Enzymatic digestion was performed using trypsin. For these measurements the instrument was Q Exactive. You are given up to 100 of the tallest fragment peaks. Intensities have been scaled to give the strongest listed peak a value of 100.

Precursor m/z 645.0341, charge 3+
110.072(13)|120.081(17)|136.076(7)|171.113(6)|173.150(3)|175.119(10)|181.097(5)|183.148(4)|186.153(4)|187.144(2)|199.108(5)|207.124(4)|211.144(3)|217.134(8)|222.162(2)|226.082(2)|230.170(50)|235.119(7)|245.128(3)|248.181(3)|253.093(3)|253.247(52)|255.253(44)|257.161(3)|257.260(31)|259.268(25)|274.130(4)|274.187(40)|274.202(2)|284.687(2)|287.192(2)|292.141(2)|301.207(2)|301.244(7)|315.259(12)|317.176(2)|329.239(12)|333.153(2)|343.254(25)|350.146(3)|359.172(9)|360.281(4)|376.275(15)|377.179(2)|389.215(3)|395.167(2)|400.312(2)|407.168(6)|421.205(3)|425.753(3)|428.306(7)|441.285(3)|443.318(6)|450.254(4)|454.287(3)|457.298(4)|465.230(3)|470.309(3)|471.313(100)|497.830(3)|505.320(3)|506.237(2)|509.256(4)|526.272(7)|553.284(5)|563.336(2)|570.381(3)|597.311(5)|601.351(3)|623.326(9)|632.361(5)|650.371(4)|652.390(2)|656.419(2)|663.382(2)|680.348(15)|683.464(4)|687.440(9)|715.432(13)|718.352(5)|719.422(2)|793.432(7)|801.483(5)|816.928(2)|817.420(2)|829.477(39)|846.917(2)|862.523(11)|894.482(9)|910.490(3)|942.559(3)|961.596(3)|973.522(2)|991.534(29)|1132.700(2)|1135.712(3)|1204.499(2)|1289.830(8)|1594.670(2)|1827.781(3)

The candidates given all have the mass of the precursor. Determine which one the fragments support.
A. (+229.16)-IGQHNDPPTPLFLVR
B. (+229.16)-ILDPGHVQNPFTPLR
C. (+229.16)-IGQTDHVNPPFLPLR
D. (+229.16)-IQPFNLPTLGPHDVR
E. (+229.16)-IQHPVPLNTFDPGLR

D; (+229.16)-IQPFNLPTLGPHDVR.

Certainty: confident, 99%
Explained peaks: imm. H = 110.07; imm. F = 120.08; internal LG = 171.11; y1 = 175.12; internal PT-H2O = 181.10; internal LP-CO = 183.15; internal PT = 199.11; internal PH-CO = 207.12; internal LP = 211.14; internal PF-CO = 217.13; tag ion = 230.17; internal PH = 235.12; internal PF = 245.13; internal HD = 253.09; y2-NH3 = 257.16; y2 = 274.19; internal GPH = 292.14; a1 = 315.26; b1 = 343.25; internal PHD = 350.15; internal PFN = 359.17; y3 = 389.22; internal GPHD = 407.17; a2 = 443.32; b2-NH3 = 454.29; b2 = 471.31; y4 = 526.27; y5 = 623.33; y6 = 680.35; a4 = 687.44; b4 = 715.43; y7 = 793.43; a5 = 801.48; b5 = 829.48; y8 = 894.48; b6 = 942.56; y9-H2O = 973.52; y9 = 991.53